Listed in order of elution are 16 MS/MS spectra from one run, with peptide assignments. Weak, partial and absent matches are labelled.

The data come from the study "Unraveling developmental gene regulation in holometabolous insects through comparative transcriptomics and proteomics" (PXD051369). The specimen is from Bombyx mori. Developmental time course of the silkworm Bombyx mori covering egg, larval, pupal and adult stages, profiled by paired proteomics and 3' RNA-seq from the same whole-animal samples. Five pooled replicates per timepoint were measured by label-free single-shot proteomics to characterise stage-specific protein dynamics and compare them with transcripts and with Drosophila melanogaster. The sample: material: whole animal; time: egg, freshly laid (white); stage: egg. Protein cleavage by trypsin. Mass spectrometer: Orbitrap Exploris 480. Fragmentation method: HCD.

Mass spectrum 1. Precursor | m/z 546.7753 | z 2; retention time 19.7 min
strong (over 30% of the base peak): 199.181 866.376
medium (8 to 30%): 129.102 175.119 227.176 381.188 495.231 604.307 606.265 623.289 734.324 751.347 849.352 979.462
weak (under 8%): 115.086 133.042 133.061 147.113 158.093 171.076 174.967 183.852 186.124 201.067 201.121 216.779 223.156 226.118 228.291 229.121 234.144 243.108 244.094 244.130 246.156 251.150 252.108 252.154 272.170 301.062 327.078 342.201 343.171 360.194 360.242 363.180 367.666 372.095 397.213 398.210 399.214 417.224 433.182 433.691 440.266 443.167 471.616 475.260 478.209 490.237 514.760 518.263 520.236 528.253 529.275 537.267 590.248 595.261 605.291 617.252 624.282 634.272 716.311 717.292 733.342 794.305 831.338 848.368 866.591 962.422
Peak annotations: 147.113 is y1; 244.130 is y2; 381.188 is y3; 495.231 is y4; 623.289 is y5; 751.347 is y6; 866.376 is y7; 433.691 is y7²⁺; 979.462 is y8; 490.237 is y8²⁺; 227.176 is b2; 342.201 is b3; 129.102 is y1-H2O; 226.118 is y2-H2O; 363.180 is y3-H2O; 478.209 is y4-NH3; 606.265 is y5-NH3; 734.324 is y6-NH3; 367.666 is y6-NH3²⁺; 848.368 is y7-H2O; 849.352 is y7-NH3; 962.422 is y8-NH3; 199.181 is a2; 243.108 is QN internal; 244.094 is DQ internal; 252.108 is NH internal
Sequence: LIDQQNHN(-17.03)K - 75%; or none of these - 25%

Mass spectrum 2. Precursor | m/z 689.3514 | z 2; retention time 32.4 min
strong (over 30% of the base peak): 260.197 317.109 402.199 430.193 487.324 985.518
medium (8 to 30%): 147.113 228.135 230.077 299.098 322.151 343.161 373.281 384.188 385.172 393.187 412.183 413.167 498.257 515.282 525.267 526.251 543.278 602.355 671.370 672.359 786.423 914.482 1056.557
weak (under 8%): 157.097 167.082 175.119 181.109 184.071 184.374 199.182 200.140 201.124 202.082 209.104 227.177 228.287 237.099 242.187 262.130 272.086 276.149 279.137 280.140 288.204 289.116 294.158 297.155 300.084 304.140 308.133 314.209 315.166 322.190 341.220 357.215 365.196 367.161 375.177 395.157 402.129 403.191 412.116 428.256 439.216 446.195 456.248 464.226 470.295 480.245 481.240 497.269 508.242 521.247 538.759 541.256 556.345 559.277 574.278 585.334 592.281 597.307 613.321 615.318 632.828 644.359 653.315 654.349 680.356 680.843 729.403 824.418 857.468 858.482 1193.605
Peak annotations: 175.119 is y1; 729.403 is y8; 786.423 is y9; 857.468 is y10; 914.482 is y11; 985.518 is y12; 1056.557 is y13; 1193.605 is y14; 597.307 is y14²⁺; 632.828 is y15²⁺; 322.151 is b3; 393.187 is b4; 464.226 is b5; 521.247 is b6; 592.281 is b7; 167.082 is b2-H2O; 304.140 is b3-H2O; 375.177 is b4-H2O; 574.278 is b7-H2O; 157.097 is a2; 294.158 is a3; 365.196 is a4; 680.356 is parent-H2O²⁺; 680.843 is parent-NH3²⁺
Sequence: (+42.01)-AAHAAGAGGGAGVNVR - 35%; or none of these - 65%

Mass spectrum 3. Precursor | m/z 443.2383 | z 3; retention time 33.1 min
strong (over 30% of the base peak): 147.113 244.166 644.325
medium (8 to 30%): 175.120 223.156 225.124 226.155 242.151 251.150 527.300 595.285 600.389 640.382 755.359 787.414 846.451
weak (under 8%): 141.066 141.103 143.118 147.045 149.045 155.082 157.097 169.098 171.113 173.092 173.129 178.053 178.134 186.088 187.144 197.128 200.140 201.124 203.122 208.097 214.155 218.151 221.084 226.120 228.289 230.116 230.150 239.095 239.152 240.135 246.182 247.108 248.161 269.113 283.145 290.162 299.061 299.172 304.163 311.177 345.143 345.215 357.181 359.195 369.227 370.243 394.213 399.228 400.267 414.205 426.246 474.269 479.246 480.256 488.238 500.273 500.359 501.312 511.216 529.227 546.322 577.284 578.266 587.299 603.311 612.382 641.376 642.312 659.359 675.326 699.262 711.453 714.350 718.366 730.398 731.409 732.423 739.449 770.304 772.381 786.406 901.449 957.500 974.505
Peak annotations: 147.113 is y1; 248.161 is y2; 345.215 is y3; 501.312 is y4; 600.389 is y5; 846.451 is y7; 974.505 is y8; 251.150 is b2; 480.256 is b4; 595.285 is b5; 230.150 is y2-H2O; 242.151 is y4-H2O²⁺; 957.500 is y8-NH3; 479.246 is y8-NH3²⁺; 577.284 is b5-H2O; 578.266 is b5-NH3; 223.156 is a2; 345.143 is TQD internal
Sequence: HLTQDMVRPTK via the M+2 peak - 99%
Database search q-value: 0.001

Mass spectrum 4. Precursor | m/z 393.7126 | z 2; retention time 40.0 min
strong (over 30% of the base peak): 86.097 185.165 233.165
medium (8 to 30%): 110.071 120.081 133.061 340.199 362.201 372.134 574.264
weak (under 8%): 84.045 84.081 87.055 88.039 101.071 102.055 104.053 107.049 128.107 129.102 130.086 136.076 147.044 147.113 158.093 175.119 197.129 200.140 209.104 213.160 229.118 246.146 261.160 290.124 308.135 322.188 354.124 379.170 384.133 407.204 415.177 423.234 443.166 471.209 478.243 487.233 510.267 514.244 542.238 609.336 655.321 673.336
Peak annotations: 340.199 is y3; 487.233 is y4; 574.264 is y5; 673.336 is y6; 213.160 is b2; 655.321 is b6; 322.188 is y3-H2O; 423.234 is y4-CH4SO; 510.267 is y5-CH4SO; 609.336 is y6-CH4SO; 185.165 is a2; 209.104 is HA internal; 354.124 is SM(+15.99)H-H2O internal; 372.134 is SM(+15.99)H internal; 86.097 is L/I immonium; 104.053 is M immonium; 110.071 is H immonium
Sequence: IVSM(+15.99)HAL - 85%; or none of these - 15%
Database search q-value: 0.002

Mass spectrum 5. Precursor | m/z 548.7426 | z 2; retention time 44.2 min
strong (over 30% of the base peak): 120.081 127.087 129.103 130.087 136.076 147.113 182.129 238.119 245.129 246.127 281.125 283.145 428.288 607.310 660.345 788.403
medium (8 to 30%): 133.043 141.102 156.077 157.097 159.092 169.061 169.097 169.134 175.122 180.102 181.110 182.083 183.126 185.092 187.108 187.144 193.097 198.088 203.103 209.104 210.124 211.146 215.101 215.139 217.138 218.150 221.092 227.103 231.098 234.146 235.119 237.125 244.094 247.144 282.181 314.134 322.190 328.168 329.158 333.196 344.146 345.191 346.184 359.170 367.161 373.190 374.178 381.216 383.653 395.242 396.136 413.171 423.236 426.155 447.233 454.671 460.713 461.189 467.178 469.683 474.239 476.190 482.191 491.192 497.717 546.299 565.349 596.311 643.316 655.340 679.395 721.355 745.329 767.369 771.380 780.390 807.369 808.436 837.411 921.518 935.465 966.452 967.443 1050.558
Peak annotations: 147.113 is y1; 234.146 is y2; 381.216 is y3; 607.310 is y5; 721.355 is y6; 244.094 is b3; 129.103 is y1-H2O; 130.087 is y1-NH3; 169.061 is b2-H2O; 120.081 is F immonium
Sequence: EGGMNPEFSK via the M+1 peak - 95%
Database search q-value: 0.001

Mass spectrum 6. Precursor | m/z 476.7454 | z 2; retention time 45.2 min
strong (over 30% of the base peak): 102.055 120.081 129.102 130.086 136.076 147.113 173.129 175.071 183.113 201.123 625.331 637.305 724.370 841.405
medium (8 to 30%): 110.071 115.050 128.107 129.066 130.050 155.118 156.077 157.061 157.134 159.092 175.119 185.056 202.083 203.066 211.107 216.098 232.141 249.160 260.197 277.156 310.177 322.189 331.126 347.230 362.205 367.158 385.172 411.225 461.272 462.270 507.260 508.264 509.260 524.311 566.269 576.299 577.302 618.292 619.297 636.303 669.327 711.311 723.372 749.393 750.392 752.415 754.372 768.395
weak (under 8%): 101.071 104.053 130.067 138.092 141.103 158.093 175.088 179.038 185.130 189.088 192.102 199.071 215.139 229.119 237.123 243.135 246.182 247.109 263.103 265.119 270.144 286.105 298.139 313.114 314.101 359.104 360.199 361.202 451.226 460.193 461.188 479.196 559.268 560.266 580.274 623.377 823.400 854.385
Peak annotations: 147.113 is y1; 246.182 is y2; 347.230 is y3; 461.272 is y4; 576.299 is y5; 723.372 is y6; 229.119 is b2; 129.102 is y1-H2O; 130.086 is y1-NH3; 559.268 is y5-NH3; 211.107 is b2-H2O; 102.055 is a1; 201.123 is a2; 313.114 is DNT-H2O internal; 331.126 is DNT internal; 120.081 is F immonium; 560.266 is y5-NH3 iso1; 577.302 is y5 iso1; 724.370 is y6 iso1
Sequence: EVFDNTVK via the M+1 peak - 95%
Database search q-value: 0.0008

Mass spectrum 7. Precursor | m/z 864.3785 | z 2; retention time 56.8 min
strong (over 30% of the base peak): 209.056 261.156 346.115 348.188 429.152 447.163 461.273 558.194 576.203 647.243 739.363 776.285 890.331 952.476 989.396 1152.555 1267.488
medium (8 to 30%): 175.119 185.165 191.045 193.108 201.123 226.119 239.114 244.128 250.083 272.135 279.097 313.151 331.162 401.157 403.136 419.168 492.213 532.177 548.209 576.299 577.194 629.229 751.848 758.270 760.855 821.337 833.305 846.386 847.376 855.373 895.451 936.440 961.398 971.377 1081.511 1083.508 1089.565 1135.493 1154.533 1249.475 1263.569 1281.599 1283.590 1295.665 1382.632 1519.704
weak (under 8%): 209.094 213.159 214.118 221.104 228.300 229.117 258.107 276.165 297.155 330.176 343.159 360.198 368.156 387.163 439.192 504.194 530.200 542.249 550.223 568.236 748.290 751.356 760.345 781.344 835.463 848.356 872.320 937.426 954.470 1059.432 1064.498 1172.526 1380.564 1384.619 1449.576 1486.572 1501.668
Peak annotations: 261.156 is y2; 348.188 is y3; 461.273 is y4; 576.299 is y5; 739.363 is y6; 895.451 is y8; 952.476 is y9; 1081.511 is y10; 1152.555 is y11; 1281.599 is y12; 1382.632 is y13; 1519.704 is y14; 209.056 is b2; 346.115 is b3; 447.163 is b4; 576.203 is b5; 647.243 is b6; 776.285 is b7; 833.305 is b8; 890.331 is b9; 989.396 is b10; 1267.488 is b12; 1380.564 is b13; 244.128 is y2-NH3; 330.176 is y3-H2O; 331.162 is y3-NH3; 1064.498 is y10-NH3; 751.356 is y14-H2O²⁺; 751.848 is y14-NH3²⁺; 191.045 is b2-H2O; 429.152 is b4-H2O; 558.194 is b5-H2O; 629.229 is b6-H2O; 758.270 is b7-H2O; 872.320 is b9-H2O; 971.377 is b10-H2O; 1249.475 is b12-H2O; 419.168 is a4; 548.209 is a5; 748.290 is a7; 961.398 is a10; 855.373 is parent-H2O²⁺; 201.123 is IS internal; 214.118 is GGV internal; 221.104 is HT-H2O internal; 229.117 is DI internal; 239.114 is HT internal; 258.107 is AEG internal; 279.097 is YD internal; 343.159 is EGGV internal; 368.156 is HTE internal; 439.192 is HTEA internal
Sequence: GEHTEAEGGVYDISNK + a sodium ion in place of a proton (+21.982 Da) (site open) - 90%

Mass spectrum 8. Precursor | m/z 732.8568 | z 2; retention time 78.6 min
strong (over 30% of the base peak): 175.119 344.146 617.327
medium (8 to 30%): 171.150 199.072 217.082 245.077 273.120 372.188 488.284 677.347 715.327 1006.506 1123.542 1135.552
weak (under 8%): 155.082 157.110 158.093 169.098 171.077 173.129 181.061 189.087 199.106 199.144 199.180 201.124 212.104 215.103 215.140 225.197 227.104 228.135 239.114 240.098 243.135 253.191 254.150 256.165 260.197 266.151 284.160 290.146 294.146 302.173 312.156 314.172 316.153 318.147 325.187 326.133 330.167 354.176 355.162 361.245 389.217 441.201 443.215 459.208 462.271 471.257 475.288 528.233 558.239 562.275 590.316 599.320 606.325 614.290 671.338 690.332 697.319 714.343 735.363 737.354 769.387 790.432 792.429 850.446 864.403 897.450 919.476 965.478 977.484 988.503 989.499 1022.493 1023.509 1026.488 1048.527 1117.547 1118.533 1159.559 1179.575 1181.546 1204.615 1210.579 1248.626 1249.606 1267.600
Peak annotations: 260.197 is y2; 361.245 is y3; 475.288 is y4; 590.316 is y5; 677.347 is y6; 790.432 is y7; 919.476 is y8; 1006.506 is y9; 1135.552 is y10; 1248.626 is y11; 217.082 is b2; 330.167 is b3; 459.208 is b4; 988.503 is y9-H2O; 1117.547 is y10-H2O; 1118.533 is y10-NH3; 199.072 is b2-H2O; 312.156 is b3-H2O; 441.201 is b4-H2O; 528.233 is b5-H2O; 189.087 is a2; 302.173 is a3; 316.153 is LSD internal
Sequence: (+42.01)-SSLESELSDNTLK - 85%; or none of these - 15%
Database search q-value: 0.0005

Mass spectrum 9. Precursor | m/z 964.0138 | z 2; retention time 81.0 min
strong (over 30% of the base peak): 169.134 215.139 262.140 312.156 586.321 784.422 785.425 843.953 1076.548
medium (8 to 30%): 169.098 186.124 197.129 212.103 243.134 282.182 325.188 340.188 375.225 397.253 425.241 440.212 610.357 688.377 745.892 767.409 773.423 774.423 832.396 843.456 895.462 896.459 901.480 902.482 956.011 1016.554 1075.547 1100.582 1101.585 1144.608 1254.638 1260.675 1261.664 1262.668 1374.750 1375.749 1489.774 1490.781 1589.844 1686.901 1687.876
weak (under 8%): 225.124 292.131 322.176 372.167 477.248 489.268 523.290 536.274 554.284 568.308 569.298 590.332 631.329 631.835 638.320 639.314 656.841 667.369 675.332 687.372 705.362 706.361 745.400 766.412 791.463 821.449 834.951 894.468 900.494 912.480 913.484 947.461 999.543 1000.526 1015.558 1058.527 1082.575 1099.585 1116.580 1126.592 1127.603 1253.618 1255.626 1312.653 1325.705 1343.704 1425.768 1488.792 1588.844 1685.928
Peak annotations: 262.140 is y2; 375.225 is y3; 489.268 is y4; 586.321 is y5; 687.372 is y6; 784.422 is y7; 912.480 is y8; 1075.547 is y9; 243.134 is b2; 340.188 is b3; 554.284 is b5; 667.369 is b6; 1015.558 is b8; 568.308 is y5-H2O; 569.298 is y5-NH3; 766.412 is y7-H2O; 894.468 is y8-H2O; 895.462 is y8-NH3; 1058.527 is y9-NH3; 785.425 is y13-H2O²⁺; 225.124 is b2-H2O; 322.176 is b3-H2O; 536.274 is b5-H2O; 1126.592 is b9-NH3; 215.139 is a2; 312.156 is PVD internal; 325.188 is PNI internal; 425.241 is LPVD internal; 440.212 is PNID internal; 477.248 is K(+57.02)YQ internal; 523.290 is PTPNI internal; 590.332 is LK(+57.02)YQ internal; 610.357 is PVDLK(+57.02) internal; 638.320 is PTPNID internal; 773.423 is PVDLK(+57.02)Y internal; 1127.603 is b9-NH3 iso1
Sequence: ELPVDLK(+57.02)YQPTPNIDK - 90%
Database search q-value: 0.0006

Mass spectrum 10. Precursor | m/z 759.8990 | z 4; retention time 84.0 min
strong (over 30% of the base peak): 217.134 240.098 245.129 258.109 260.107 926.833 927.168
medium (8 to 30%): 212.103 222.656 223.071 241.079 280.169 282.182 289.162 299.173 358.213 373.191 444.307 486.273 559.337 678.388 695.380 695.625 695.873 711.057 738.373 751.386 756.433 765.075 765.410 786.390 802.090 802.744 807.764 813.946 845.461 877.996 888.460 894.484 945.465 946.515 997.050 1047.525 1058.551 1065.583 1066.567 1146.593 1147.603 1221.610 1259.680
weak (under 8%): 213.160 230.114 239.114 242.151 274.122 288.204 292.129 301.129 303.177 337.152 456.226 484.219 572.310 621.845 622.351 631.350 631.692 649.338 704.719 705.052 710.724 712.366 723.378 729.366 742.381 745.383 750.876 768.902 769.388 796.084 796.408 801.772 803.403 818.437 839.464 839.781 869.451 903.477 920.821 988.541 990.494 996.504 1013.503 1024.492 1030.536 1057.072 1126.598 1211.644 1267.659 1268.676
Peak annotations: 288.204 is y2; 444.307 is y3; 222.656 is y3²⁺; 559.337 is y4; 280.169 is y4²⁺; 803.403 is y6; 1030.536 is y8; 572.310 is y9²⁺; 621.845 is y10²⁺; 678.388 is y11²⁺; 756.433 is y13²⁺; 813.946 is y14²⁺; 877.996 is y15²⁺; 946.515 is y16²⁺; 631.350 is y16³⁺; 997.050 is y17²⁺; 1065.583 is y18²⁺; 710.724 is y18³⁺; 765.075 is y19³⁺; 807.764 is y20³⁺; 845.461 is y21³⁺; 894.484 is y22³⁺; 926.833 is y23³⁺; 695.380 is y23⁴⁺; 258.109 is b2; 786.390 is y6-NH3; 1013.503 is y8-NH3; 1126.598 is y9-NH3; 988.541 is y17-NH3²⁺; 1057.072 is y18-NH3²⁺; 240.098 is b2-H2O; 241.079 is b2-NH3; 337.152 is b3-H2O; 484.219 is b4-H2O; 888.460 is b15-H2O²⁺; 230.114 is a2; 358.213 is PFL internal; 373.191 is QPF internal; 486.273 is QPFL internal; 649.338 is PFLQY internal; 622.351 is y10²⁺ iso1; 695.625 is y23⁴⁺ iso1; 695.873 is y23⁴⁺ iso2; 711.057 is y18³⁺ iso1; 765.410 is y19³⁺ iso1; 927.168 is y23³⁺ iso1
Sequence: EQPFLQYHTHKDGVLVINIEDDRIR via the M+1 peak - 98%
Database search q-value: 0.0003

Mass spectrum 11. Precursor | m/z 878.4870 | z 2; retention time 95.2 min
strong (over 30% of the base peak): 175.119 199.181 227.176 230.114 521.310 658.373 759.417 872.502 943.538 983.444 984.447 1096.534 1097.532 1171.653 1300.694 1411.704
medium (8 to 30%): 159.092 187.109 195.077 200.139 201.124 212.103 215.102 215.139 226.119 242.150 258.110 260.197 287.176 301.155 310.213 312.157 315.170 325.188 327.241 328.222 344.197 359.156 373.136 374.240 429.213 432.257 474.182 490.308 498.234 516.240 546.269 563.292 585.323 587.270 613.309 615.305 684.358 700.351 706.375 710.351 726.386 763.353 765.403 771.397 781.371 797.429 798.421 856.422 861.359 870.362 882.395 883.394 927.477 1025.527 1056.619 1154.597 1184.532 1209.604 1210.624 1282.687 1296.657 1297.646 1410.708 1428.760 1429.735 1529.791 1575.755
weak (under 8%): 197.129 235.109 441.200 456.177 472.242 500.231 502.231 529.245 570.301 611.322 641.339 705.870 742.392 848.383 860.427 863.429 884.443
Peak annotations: 260.197 is y2; 374.240 is y3; 521.310 is y4; 658.373 is y5; 759.417 is y6; 872.502 is y7; 943.538 is y8; 1056.619 is y9; 1171.653 is y10; 1300.694 is y11; 1428.760 is y12; 1529.791 is y13; 765.403 is y13²⁺; 227.176 is b2; 328.222 is b3; 585.323 is b5; 700.351 is b6; 641.339 is y5-NH3; 742.392 is y6-NH3; 1282.687 is y11-H2O; 1411.704 is y12-NH3; 705.870 is y12-H2O²⁺; 706.375 is y12-NH3²⁺; 310.213 is b3-H2O; 199.181 is a2; 197.129 is LT-H2O internal; 212.103 is TQ-H2O internal; 215.139 is LT internal; 230.114 is TQ internal; 258.110 is QE internal; 359.156 is TQE internal; 373.136 is QED internal; 472.242 is LTQE internal; 474.182 is TQED internal
Sequence: LLTQEDIALTHFNLK - 99%
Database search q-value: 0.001

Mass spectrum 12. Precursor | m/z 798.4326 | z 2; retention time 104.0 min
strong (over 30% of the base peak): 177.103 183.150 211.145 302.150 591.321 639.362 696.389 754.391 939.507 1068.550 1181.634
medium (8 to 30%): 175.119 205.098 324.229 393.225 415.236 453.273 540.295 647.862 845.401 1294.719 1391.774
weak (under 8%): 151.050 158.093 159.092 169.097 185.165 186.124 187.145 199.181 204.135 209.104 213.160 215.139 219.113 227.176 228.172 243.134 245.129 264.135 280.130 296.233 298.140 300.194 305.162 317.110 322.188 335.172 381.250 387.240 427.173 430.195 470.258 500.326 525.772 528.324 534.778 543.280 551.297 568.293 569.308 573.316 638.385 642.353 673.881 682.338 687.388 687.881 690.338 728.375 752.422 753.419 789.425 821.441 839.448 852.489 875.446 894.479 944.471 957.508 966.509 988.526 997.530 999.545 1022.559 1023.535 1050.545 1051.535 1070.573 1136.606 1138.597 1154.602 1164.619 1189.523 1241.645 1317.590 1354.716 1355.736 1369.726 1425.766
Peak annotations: 175.119 is y1; 322.188 is y2; 393.225 is y3; 540.295 is y4; 639.362 is y5; 754.391 is y6; 939.507 is y7; 470.258 is y7²⁺; 1068.550 is y8; 534.778 is y8²⁺; 1181.634 is y9; 591.321 is y9²⁺; 1294.719 is y10; 647.862 is y10²⁺; 1391.774 is y11; 696.389 is y11²⁺; 205.098 is b2; 302.150 is b3; 415.236 is b4; 528.324 is b5; 957.508 is b8; 158.093 is y1-NH3; 305.162 is y2-NH3; 1050.545 is y8-H2O; 525.772 is y8-H2O²⁺; 687.388 is y11-H2O²⁺; 687.881 is y11-NH3²⁺; 177.103 is a2; 387.240 is a4; 500.326 is a5; 789.425 is parent-H2O²⁺; 183.150 is PI-CO internal; 199.181 is II-CO internal; 211.145 is PI internal; 215.139 is IE-CO internal; 219.113 is FA internal; 227.176 is II internal; 243.134 is IE internal; 245.129 is FP internal; 324.229 is PII internal; 430.195 is EK(+57.02)D internal; 453.273 is PIIE internal; 543.280 is IEK(+57.02)D internal; 638.385 is PIIEK(+57.02) internal; 753.419 is PIIEK(+57.02)D internal
Sequence: GFPIIEK(+57.02)DVFAFR - 75%; or none of these - 25%

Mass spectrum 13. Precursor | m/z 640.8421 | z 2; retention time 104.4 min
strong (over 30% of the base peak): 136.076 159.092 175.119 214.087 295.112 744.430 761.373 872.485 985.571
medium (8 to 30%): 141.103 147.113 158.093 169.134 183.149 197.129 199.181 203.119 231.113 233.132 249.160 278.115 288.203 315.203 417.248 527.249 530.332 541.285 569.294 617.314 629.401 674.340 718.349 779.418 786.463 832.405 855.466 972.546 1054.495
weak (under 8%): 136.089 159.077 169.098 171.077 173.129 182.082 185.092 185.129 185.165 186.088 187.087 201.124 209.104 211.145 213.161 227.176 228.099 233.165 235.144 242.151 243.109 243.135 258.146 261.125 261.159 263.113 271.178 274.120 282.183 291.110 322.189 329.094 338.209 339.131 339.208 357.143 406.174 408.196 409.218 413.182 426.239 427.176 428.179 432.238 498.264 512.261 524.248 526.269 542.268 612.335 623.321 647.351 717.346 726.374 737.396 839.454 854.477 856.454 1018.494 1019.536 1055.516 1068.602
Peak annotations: 175.119 is y1; 288.203 is y2; 417.248 is y3; 530.332 is y4; 629.401 is y5; 315.203 is y5²⁺; 744.430 is y6; 872.485 is y7; 985.571 is y8; 295.112 is b2; 408.196 is b3; 158.093 is y1-NH3; 271.178 is y2-NH3; 854.477 is y7-H2O; 855.466 is y7-NH3; 1068.602 is y9-CH4SO; 231.113 is b2-CH4SO
Sequence: FM(+15.99)IQDVIELR via the M+1 peak - 99%
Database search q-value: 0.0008

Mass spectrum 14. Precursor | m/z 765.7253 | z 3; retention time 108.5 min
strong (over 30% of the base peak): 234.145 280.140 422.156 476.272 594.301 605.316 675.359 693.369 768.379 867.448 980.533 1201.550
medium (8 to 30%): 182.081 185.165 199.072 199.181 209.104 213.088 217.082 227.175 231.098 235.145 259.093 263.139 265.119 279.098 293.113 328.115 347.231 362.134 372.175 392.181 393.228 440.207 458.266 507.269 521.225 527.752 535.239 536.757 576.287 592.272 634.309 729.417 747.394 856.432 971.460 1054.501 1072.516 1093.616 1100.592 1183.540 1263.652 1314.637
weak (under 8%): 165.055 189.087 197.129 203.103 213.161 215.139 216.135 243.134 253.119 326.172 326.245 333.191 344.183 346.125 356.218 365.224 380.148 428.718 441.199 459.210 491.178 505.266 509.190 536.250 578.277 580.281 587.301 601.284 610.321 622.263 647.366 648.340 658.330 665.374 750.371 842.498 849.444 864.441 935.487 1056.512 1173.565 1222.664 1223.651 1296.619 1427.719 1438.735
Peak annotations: 234.145 is y2; 347.231 is y3; 476.272 is y4; 605.316 is y5; 768.379 is y6; 867.448 is y7; 980.533 is y8; 1093.616 is y9; 1222.664 is y10; 1438.735 is y12; 209.104 is b2; 280.140 is b3; 393.228 is b4; 507.269 is b5; 594.301 is b6; 693.369 is b7; 856.432 is b8; 428.718 is b8²⁺; 971.460 is b9; 1072.516 is b10; 536.757 is b10²⁺; 1201.550 is b11; 601.284 is b11²⁺; 1314.637 is b12; 1427.719 is b13; 216.135 is y2-H2O; 458.266 is y4-H2O; 587.301 is y5-H2O; 750.371 is y6-H2O; 849.444 is y7-H2O; 576.287 is b6-H2O; 675.359 is b7-H2O; 1054.501 is b10-H2O; 527.752 is b10-H2O²⁺; 1183.540 is b11-H2O; 592.272 is b11-H2O²⁺; 1296.619 is b12-H2O; 665.374 is a7; 185.165 is LV-CO internal; 189.087 is DT-CO internal; 199.072 is DT-H2O internal; 199.181 is LL-CO internal; 203.103 is TE-CO internal; 213.088 is TE-H2O internal; 213.161 is LV internal; 215.139 is EL-CO internal; 217.082 is DT internal; 227.175 is LL internal; 231.098 is TE internal; 235.145 is VY-CO internal; 243.134 is EL internal; 259.093 is EE internal; 263.139 is VY internal; 265.119 is YE-CO internal; 279.098 is YD internal; 293.113 is YE internal; 326.172 is TEL-H2O internal; 326.245 is LLV internal; 328.115 is DTE-H2O internal; 344.183 is TEL internal; 346.125 is DTE internal; 356.218 is ELL internal; 362.134 is YDT-H2O internal; 372.175 is EEL internal; 380.148 is YDT internal; 392.181 is VYE internal; 422.156 is YEE internal; 459.210 is DTEL internal; 505.266 is LVYE internal; 509.190 is YDTE internal; 521.225 is VYEE internal; 535.239 is YEEL internal
Sequence: AHAINSVYDTELLVYEELSK via the M+1 peak - 99%
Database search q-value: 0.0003

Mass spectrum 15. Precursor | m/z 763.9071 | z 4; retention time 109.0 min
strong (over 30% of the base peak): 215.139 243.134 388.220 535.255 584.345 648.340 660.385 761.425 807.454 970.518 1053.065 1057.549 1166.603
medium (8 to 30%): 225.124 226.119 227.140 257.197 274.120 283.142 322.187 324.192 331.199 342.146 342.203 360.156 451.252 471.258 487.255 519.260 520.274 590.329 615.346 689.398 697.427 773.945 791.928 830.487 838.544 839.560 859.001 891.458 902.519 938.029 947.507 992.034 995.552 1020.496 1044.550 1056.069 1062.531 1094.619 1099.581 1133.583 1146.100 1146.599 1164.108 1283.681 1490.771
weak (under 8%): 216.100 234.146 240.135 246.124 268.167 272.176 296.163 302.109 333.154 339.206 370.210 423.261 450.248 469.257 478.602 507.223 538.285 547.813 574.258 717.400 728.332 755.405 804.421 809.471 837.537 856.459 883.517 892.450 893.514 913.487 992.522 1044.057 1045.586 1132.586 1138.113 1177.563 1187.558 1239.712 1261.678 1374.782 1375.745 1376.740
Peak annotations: 234.146 is y2; 331.199 is y3; 388.220 is y4; 535.255 is y5; 648.340 is y6; 761.425 is y7; 947.507 is y8; 1062.531 is y9; 1177.563 is y10; 487.255 is b4; 615.346 is b5; 1239.712 is b11; 717.400 is b13²⁺; 478.602 is b13³⁺; 773.945 is b14²⁺; 830.487 is b15²⁺; 859.001 is b16²⁺; 902.519 is b17²⁺; 938.029 is b18²⁺; 995.552 is b19²⁺; 1053.065 is b20²⁺; 1146.100 is b21²⁺; 370.210 is y4-H2O; 471.258 is y5-CH4SO; 584.345 is y6-CH4SO; 697.427 is y7-CH4SO; 1020.496 is y19-NH3²⁺; 893.514 is b17-H2O²⁺; 1044.057 is b20-H2O²⁺; 1044.550 is b20-NH3²⁺; 216.100 is GSA internal; 268.167 is PVA internal; 1146.599 is b21²⁺ iso1
Sequence: DDKKKPVALLMHGLLGSADDWLLM(+15.99)GPSK via the M+1 peak - 99%
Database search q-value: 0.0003

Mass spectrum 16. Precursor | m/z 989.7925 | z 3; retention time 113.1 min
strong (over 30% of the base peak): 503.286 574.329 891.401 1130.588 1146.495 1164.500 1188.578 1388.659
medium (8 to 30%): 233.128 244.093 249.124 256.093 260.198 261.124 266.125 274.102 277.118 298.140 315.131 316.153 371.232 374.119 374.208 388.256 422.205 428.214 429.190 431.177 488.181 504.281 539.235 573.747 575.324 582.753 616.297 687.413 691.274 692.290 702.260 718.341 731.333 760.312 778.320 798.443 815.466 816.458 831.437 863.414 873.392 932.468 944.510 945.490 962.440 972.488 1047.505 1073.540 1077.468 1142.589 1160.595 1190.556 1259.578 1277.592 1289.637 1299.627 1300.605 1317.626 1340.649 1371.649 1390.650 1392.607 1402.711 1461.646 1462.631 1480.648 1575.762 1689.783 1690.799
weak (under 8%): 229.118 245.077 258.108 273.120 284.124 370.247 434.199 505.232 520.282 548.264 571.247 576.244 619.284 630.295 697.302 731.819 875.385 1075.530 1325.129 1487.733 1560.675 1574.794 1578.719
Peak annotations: 260.198 is y2; 388.256 is y3; 503.286 is y4; 574.329 is y5; 687.413 is y6; 815.466 is y7; 944.510 is y8; 1073.540 is y9; 1188.578 is y10; 1317.626 is y11; 1388.659 is y12; 1487.733 is y13; 1689.783 is y15; 266.125 is b3; 429.190 is b4; 691.274 is b6; 778.320 is b7; 891.401 is b8; 962.440 is b9; 1077.468 is b10; 539.235 is b10²⁺; 1164.500 is b11; 582.753 is b11²⁺; 1277.592 is b12; 1392.607 is b13; 1578.719 is b15; 370.247 is y3-H2O; 371.232 is y3-NH3; 798.443 is y7-NH3; 1299.627 is y11-H2O; 1300.605 is y11-NH3; 1371.649 is y12-NH3; 760.312 is b7-H2O; 873.392 is b8-H2O; 1146.495 is b11-H2O; 573.747 is b11-H2O²⁺; 1259.578 is b12-H2O; 630.295 is b12-H2O²⁺; 1461.646 is b14-H2O; 863.414 is a8; 229.118 is ID internal; 244.093 is DQ internal; 245.077 is ED internal; 258.108 is EQ internal; 298.140 is DSI-H2O internal; 315.131 is ADQ internal; 316.153 is DSI internal; 374.119 is EDE internal; 428.214 is QLAD internal; 431.177 is DSID internal; 1690.799 is y15 iso1
Sequence: AGHYFDSIADSIDSVAEDEEQLADQLK via the M+1 peak - 99%
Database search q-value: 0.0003